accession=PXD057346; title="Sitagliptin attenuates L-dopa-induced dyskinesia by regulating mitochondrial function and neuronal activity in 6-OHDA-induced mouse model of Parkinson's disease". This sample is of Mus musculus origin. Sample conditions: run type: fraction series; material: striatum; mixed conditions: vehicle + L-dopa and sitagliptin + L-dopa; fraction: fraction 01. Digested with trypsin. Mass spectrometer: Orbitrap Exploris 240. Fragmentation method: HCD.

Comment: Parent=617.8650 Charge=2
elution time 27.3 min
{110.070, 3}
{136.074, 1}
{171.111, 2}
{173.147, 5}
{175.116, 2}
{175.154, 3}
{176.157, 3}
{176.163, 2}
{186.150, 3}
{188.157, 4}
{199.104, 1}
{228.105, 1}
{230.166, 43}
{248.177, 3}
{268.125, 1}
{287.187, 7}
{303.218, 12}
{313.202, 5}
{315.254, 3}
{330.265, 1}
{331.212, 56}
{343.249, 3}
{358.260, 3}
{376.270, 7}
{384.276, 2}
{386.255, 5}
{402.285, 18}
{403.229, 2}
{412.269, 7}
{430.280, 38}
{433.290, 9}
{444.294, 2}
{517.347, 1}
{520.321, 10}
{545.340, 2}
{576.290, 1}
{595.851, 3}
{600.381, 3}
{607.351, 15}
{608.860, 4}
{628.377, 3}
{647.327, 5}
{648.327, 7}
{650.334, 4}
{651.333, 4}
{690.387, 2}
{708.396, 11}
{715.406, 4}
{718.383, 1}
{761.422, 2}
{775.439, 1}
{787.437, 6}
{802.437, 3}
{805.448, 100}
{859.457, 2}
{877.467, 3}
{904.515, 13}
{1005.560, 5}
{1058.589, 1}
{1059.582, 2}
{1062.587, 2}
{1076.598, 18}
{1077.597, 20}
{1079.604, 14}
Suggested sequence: [TMT6plex]-TVPTSSGK[TMT6plex]
Match probability: 0.99
Molecular formula: C48[13C]8H97N11[15N]2O17 | Monoisotopic mass: 1233.7334 Da | Precursor error: -14.6 ppm | Matched intensity: 70% | Bonds covered: 7 of 7 | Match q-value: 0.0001 | Protein's organism: Mus musculus | Precursor neutral mass: 1233.715 Da | Order taken from the database: none
Fragment assignments:
ion	m/z
y(1) +K[TMT6plex]	376.270
y(2) +G	433.290
y(3) +S	520.321
y(4) +S	607.351
y(5) +T	708.396
y(6) +P	805.448
y(6) 2+	403.229
y(7) +V	904.515
b(1) +[TMT6plex]-T	331.212
b(2) +V	430.280
b(4) +PT	628.377
b(5) +S	715.406
b(6) +S	802.437
b(7) +G	859.457
y(1)-H2O	358.260
y(5)-H2O	690.387
y(6)-H2O	787.437
b(2)-H2O	412.269
a(1)	303.218
a(2)	402.285
a(4)	600.381
p-H2O 2+	608.860
int PT-CO	171.111
int PT	199.104
tag ion	230.166